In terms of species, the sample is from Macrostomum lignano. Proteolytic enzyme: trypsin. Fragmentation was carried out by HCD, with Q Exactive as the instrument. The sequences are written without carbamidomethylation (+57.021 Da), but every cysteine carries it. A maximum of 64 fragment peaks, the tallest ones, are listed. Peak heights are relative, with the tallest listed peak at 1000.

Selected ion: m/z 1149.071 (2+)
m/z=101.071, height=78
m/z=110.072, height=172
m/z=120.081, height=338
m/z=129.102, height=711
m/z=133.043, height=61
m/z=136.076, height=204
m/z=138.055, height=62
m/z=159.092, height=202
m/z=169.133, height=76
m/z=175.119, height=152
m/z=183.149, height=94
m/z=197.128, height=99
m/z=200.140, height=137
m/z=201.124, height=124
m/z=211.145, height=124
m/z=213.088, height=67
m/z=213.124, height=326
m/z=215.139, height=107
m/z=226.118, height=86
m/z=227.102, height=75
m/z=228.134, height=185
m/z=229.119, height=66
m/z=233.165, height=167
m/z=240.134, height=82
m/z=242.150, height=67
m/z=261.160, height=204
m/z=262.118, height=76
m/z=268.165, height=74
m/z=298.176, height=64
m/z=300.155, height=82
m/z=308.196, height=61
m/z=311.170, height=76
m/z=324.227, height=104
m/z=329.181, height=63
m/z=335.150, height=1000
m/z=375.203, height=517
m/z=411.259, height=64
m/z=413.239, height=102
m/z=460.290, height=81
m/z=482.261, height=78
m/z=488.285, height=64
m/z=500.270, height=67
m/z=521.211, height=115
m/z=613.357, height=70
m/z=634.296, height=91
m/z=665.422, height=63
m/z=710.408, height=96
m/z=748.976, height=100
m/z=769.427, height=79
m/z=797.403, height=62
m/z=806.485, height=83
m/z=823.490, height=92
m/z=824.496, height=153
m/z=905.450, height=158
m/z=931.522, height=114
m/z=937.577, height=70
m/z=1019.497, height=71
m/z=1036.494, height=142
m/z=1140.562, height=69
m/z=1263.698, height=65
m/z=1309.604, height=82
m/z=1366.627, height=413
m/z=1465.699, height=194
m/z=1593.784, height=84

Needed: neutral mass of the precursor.
2296.127 Da. Working: subtract the proton mass 1.00728 from the m/z, then multiply by 2.

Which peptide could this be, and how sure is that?
1. LFNLTDKVGCLMTGLLADCR (99%)

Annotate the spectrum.
120.081	F immonium
133.043	C(cam) immonium
175.119	y1
197.128	internal LT-H2O
200.140	internal NL-CO
215.139	internal LT
228.134	internal NL
233.165	a2
261.160	b2
262.118	internal FN
300.155	internal LAD
311.170	internal NLT-H2O
329.181	internal NLT
335.150	y2
375.203	b3
413.239	internal LLAD
460.290	a4
488.285	b4
521.211	y4
634.296	y5
797.403	y14(2+)
905.450	y8
931.522	b8
1036.494	y9
1140.562	precursor-NH3(2+)
1309.604	y11
1366.627	y12
1465.699	y13
1593.784	y14